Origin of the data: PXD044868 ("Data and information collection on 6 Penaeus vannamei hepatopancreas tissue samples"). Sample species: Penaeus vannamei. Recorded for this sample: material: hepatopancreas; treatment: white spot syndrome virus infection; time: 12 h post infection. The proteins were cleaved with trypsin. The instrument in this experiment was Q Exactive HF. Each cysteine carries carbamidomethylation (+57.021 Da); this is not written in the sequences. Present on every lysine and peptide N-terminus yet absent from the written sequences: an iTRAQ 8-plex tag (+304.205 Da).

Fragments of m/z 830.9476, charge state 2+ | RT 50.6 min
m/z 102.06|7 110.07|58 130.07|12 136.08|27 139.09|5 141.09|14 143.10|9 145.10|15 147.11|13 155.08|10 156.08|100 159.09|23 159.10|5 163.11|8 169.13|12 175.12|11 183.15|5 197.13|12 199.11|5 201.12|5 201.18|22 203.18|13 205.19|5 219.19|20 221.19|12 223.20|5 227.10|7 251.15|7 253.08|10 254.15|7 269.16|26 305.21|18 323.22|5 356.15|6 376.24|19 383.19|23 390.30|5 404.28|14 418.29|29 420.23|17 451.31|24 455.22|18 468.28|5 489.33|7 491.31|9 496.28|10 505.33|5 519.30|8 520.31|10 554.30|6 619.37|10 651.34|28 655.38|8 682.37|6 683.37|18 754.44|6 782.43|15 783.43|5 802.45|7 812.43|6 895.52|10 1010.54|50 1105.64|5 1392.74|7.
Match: LSNYLDPVGELH
Confidence in the match: secure
Competing matches: none found
Modified residues: only the fixed ones; Molecular formula: C68[13C]7H117N18[15N]O23; Cleavages seen: 10 of 11; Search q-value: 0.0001; Precursor neutral mass: 1659.881 Da; Order not fixed by the main ion series: G9-E10
Peak assignments: 102.06 immonium E; 110.07 immonium H; 136.08 immonium Y; 156.08 y1; 169.13 PV-CO internal; 197.13 PV internal; 251.15 y2-H2O; 254.15 PVG internal; 269.16 y2; 383.19 PVGE internal; 390.30 a1; 418.29 b1; 455.22 y4; 496.28 PVGEL internal; 505.33 b2; 554.30 y5; 619.37 b3; 651.34 y6; 754.44 a4; 782.43 b4; 895.52 b5; 1010.54 b6; 1392.74 b10